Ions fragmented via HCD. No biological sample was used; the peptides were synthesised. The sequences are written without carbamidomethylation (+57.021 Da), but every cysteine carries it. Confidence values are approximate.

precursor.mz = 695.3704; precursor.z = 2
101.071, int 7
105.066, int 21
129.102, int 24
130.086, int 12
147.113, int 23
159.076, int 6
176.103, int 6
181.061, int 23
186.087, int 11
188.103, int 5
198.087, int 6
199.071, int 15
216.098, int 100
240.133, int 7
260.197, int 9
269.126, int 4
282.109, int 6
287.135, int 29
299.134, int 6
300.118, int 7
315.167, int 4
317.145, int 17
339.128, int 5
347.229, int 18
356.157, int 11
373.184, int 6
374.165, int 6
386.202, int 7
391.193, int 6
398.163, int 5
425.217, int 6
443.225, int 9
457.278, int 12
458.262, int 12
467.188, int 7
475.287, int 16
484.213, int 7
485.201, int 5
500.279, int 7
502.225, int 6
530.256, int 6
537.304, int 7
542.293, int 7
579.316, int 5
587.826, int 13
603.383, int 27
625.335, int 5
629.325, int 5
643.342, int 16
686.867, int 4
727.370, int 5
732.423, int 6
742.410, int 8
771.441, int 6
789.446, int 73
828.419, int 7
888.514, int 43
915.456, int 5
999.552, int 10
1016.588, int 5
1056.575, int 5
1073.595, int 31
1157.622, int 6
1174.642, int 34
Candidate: SQTGQVGEKQSLK
Conf.: confident, 99%
Mods: none | Chemical formula: C57H100N18O22 | Theoretical neutral mass: 1388.7260 Da | Error: +0.2 ppm | Precursor neutral mass: 1388.726 Da
Assignments: imm(Q) (101.07); y1-H2O (129.10); y1-NH3 (130.09); y1 (147.11); int TG (159.08); int GQ (186.09); a2 (188.10); b2-H2O (198.09); b2-NH3 (199.07); b2 (216.10); y2 (260.20); int QTG-H2O (269.13); int QTG (287.14); b3-H2O (299.13); b3-NH3 (300.12); int GEK (315.17); b3 (317.15); y3 (347.23); b4-H2O (356.16); b4 (374.17); int EKQ (386.20); int GEKQ (443.23); y4-H2O (457.28); y4-NH3 (458.26); y4 (475.29); b5-H2O (484.21); b5-NH3 (485.20); y9-NH3^2 (500.28); b5 (502.23); y10^2 (537.30); y11-NH3^2 (579.32); y11^2 (587.83); y5 (603.38); y12-NH3^2 (643.34); y6 (732.42); y7-H2O (771.44); y7 (789.45); y8 (888.51); b9 (915.46); y9-NH3 (999.55); y10-NH3 (1056.58); y10 (1073.60); y11-NH3 (1157.62); y11 (1174.64)